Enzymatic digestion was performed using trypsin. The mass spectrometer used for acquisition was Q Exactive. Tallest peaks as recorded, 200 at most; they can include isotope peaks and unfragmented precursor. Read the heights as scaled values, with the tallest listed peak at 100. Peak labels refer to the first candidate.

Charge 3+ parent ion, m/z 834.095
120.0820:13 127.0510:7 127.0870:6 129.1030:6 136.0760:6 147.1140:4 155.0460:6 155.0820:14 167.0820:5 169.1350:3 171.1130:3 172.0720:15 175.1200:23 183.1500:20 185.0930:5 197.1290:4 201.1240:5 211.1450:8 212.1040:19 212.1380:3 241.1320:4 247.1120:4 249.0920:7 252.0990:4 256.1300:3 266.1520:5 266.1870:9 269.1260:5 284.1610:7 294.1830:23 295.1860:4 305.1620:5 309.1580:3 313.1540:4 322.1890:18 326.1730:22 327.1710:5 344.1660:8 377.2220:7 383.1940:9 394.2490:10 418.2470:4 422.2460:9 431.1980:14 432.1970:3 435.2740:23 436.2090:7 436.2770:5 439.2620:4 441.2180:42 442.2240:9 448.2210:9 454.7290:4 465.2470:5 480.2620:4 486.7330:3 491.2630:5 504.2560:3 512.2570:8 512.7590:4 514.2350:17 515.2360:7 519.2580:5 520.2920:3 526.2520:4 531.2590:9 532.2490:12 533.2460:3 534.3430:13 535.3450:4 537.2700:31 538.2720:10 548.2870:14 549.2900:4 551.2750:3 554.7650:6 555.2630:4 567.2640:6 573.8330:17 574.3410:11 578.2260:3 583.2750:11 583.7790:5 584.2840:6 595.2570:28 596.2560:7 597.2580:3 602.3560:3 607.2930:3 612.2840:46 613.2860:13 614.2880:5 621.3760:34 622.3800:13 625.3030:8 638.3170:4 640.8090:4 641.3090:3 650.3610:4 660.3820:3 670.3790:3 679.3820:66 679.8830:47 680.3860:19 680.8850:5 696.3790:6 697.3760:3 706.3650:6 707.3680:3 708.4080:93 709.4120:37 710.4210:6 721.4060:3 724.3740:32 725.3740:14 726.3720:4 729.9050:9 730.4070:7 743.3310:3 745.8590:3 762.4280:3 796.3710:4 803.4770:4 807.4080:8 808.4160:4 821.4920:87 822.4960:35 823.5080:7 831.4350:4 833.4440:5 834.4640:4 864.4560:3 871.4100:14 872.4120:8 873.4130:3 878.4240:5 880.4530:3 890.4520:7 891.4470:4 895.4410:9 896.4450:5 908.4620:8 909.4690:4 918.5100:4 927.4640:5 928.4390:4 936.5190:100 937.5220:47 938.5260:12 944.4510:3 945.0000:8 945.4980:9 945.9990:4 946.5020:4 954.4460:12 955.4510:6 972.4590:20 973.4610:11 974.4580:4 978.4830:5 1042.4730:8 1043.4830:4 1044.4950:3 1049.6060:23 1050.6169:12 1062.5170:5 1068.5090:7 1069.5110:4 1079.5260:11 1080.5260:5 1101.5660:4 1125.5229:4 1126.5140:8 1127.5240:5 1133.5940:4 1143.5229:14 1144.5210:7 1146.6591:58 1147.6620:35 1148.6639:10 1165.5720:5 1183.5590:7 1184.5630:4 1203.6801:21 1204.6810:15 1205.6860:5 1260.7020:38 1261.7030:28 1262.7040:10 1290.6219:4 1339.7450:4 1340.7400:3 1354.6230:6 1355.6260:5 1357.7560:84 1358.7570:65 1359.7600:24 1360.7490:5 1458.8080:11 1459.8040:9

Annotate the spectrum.
y1 175.1200, y2 322.1890, y3 435.2740, y4 534.3430, y5 621.3760, y6 708.4080, y7 821.4920, y8 936.5190, y9 1049.6060, y10 1146.6591, y10^2 573.8330, y11 1203.6801, y12 1260.7020, y13 1357.7560, y13^2 679.3820, y14 1458.8080, y14^2 729.9050, y18^2 945.0000, b2 172.0720, b3 269.1260, b5 465.2470, b6 612.2840, b8 796.3710, b9 895.4410, b10 1042.4730, b11 1143.5229, b14 1354.6230, y2-NH3 305.1620, y3-NH3 418.2470, y7-H2O 803.4770, y8-H2O 918.5100, y13-H2O 1339.7450, y13-H2O^2 670.3790, b2-NH3 155.0460, b3-NH3 252.0990, b5-NH3 448.2210, b6-CH4SO 548.2870, b6-NH3 595.2570, b9-CH4SO 831.4350, b10-CH4SO 978.4830, b11-CH4SO 1079.5260, b11-H2O 1125.5229, b14-CH4SO 1290.6219, a3 241.1320, internal PG-CO 127.0870, internal PG 155.0820, internal PS-H2O 167.0820, internal PV-CO 169.1350, internal PL-CO 183.1500, internal PS 185.0930, internal PV 197.1290, internal LS 201.1240, internal PL 211.1450, internal NP 212.1040, internal VM(+15.99) 247.1120, internal M(+15.99)T 249.0920, internal TPG 256.1300, internal PSV-H2O 266.1520, internal PSV 284.1610, internal PPV 294.1830, internal NPP 309.1580, internal TPGG 313.1540, internal PLD 326.1730, internal PVM(+15.99) 344.1660, internal GPLD 383.1940, internal VM(+15.99)PS 431.1980, internal PPVM(+15.99) 441.2180, internal PSVM(+15.99)T 532.2490, internal PGGPLD 537.2700, internal PPVM(+15.99)P 538.2720, internal PPVM(+15.99)PS 625.3030, immonium F 120.0820, internal PPV 13C 295.1860, internal VM(+15.99)PS 13C 432.1970, y3 13C 436.2770, internal PPVM(+15.99) 13C 442.2240, y4 13C 535.3450, b6-CH4SO 13C 549.2900, b6-NH3 13C 596.2560, b6-NH3 13C2 597.2580, b6 13C 613.2860, b6 13C2 614.2880, y5 13C 622.3800, y13^2 13C 679.8830, y13^2 13C2 680.3860, y13^2 13C3 680.8850, y6 13C 709.4120, y6 13C2 710.4210, y14^2 13C 730.4070, y7 13C 822.4960, b9 13C 896.4450, y8 13C 937.5220, y8 13C2 938.5260, y18^2 13C 945.4980, y18^2 13C2 945.9990, y18^2 13C3 946.5020, b10 13C 1043.4830, b10 13C2 1044.4950, y9 13C 1050.6169, b11-CH4SO 13C 1080.5260, b11 13C 1144.5210, y10 13C 1147.6620, y10 13C2 1148.6639, y11 13C 1204.6810, y11 13C2 1205.6860, y12 13C 1261.7030, y12 13C2 1262.7040, y13-H2O 13C 1340.7400, b14 13C 1355.6260, y13 13C 1358.7570, y13 13C2 1359.7600, y14 13C 1459.8040

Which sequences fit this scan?
1. GNPPVM(+15.99)PSVM(+15.99)TPGGPLDLSSVLFR | near certain

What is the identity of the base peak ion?
What appears at m/z 936.5190 is y8, namely the last 8 residues (DLSSVLFR), charge 1+.

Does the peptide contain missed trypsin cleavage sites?
Count: 0.